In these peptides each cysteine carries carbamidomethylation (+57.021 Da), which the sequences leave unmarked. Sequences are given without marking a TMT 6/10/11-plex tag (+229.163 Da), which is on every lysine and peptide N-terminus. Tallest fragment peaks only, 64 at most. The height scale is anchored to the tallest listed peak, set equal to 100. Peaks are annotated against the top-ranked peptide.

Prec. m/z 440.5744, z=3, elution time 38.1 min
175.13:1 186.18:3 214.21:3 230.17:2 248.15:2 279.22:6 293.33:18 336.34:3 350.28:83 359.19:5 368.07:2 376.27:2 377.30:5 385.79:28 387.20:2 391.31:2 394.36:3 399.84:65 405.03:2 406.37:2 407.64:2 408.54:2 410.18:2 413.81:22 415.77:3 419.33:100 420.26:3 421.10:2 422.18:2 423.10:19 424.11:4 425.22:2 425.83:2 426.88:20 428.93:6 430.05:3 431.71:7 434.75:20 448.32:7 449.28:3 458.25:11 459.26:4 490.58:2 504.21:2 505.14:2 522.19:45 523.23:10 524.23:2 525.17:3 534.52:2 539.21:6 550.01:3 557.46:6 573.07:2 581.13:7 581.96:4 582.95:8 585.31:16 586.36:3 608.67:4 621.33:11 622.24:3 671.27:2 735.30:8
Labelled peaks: 293.33 = b(3)++, 350.28 = b(4)++, 377.30 = b(1), 399.84 = b(5)++, 423.10 = y(3), 424.11 = y(3) isotope, 434.75 = p-H2O+++, 448.32 = b(2), 522.19 = y(4), 523.23 = y(4) isotope, 585.31 = b(3), 586.36 = b(3) isotope, 621.33 = y(5), 622.24 = y(5) isotope, 735.30 = y(6)
Possible peptides:
1. FAHNVVTM(+15.99)R [99%]
Mods: oxidation on M8; Molecular formula: C55[13C]4H95N16[15N]O15S; Calculated mass: 1318.7019 Da; Precursor mass error: -0.4 ppm; Intensity explained: 50%; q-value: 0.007; From protein: Inter-alpha-trypsin inhibitor heavy chain H3 (ITIH3, Q06033); Protein positions: 58-66; Protein's organism: Homo sapiens; Stretches of unproven order: T7-R9

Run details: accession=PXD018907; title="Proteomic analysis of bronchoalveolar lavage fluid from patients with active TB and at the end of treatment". Origin (species): Homo sapiens. Exploratory study of the host proteome in bronchoalveolar lavage fluid supernatant from tuberculosis patients, comparing active pretreatment TB cases with clinically cured patients at the end of standard 6-month therapy (one of whom later relapsed). All ten patient samples were multiplexed in a single TMT 10-plex set and fractionated into 10 fractions before LC-MS. BALF supernatant filtered, concentrated, albumin/IgG depleted, acetone precipitated, FASP trypsin digestion, TMT 10-plex labelling, pooled, C18 StageTip high-pH fractionation (10 fractions); nanoLC C18, Orbitrap Fusion Lumos, positive DDA SPS-MS3. Conditions of this sample: material: bronchoalveolar lavage fluid supernatant; mixed groups: active TB pretreatment and end of treatment in one TMT set; extract: albumin and IgG depleted, C18 StageTip fractionated peptides; fraction: fraction 6. The enzyme used for digestion was trypsin. Precursors were fragmented using CID; instrument: Orbitrap Fusion Lumos. MS2 resolution: low (0.5 m/z tolerance).